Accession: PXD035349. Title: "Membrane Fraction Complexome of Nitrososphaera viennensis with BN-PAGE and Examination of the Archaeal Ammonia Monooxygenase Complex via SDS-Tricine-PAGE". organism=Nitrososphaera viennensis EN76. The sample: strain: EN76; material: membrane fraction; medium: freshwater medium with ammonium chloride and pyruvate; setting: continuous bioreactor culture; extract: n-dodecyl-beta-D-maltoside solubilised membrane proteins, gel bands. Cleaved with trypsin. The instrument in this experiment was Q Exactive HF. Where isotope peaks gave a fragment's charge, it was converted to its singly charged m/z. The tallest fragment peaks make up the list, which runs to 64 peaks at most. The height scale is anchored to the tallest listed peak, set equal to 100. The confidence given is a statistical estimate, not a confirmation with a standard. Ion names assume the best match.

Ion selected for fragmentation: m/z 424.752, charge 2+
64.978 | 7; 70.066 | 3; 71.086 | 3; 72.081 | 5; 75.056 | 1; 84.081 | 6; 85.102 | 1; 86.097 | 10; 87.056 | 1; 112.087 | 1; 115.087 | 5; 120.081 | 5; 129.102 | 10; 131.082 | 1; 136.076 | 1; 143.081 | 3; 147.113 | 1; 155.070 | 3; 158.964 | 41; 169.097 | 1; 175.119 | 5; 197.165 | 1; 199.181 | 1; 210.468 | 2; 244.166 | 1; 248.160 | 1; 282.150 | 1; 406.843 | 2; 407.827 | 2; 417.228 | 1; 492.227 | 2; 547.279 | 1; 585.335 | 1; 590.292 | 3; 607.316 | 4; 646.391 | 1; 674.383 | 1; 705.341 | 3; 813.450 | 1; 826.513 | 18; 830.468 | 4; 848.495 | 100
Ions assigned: none made
Top hit: no peptide assigned
Precursor neutral mass: 847.489 Da